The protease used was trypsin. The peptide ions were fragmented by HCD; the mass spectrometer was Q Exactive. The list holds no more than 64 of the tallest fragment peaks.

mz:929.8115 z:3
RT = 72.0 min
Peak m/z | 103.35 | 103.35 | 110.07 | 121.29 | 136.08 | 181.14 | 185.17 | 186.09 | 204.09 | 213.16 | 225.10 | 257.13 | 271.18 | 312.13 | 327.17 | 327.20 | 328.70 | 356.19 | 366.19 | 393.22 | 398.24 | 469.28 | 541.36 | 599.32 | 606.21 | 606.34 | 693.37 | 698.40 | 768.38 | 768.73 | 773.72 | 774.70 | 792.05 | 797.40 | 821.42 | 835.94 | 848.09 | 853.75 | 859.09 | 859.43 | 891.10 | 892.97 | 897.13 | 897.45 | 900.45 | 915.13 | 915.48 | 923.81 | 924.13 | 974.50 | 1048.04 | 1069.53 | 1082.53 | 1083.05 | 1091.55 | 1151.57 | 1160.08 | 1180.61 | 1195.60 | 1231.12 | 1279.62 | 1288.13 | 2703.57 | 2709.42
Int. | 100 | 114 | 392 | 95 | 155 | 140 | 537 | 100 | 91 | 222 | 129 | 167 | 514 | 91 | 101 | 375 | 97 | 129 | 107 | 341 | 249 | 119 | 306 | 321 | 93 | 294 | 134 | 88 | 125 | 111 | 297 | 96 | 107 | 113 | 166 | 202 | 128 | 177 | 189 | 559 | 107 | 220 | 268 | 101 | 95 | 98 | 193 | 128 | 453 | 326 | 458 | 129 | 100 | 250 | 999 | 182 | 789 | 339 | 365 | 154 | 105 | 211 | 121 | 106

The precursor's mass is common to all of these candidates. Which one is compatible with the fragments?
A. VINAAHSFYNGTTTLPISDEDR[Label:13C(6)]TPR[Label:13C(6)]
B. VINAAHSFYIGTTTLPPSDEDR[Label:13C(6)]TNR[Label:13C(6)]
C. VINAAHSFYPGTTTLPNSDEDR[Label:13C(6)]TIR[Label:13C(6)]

A, VINAAHSFYNGTTTLPISDEDR[Label:13C(6)]TPR[Label:13C(6)].

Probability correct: 99%
Identified fragments: 1091.55 is y19^2, 1160.08 is y20^2, 859.43 is y23^3+i, 185.17 is a2, 271.18 is y4^2, 1048.04 is y18^2, 924.13 is prec-NH3^3, 110.07 is immonium H, 327.20 is b3, 1195.60 is y21^2, 393.22 is y6^2, 1180.61 is y10-NH3, 974.50 is y17^2, 599.32 is y10^2, 541.36 is y4, 606.34 is b6, 1083.05 is y19-NH3^2, 398.24 is b4, 213.16 is b2, 892.97 is y16^2, 1288.13 is y23^2, 835.94 is y15^2, 859.09 is y23^3, 1151.57 is y20-NH3^2, 257.13 is int NAA, 136.08 is immonium Y, 1231.12 is y22^2, 181.14 is y1, 693.37 is b7, 225.10 is int HS, 923.81 is prec-H2O^3, 469.28 is b5, 1279.62 is y23-NH3^2, 186.09 is int NA, 1082.53 is y19-H2O^2, 328.70 is y5^2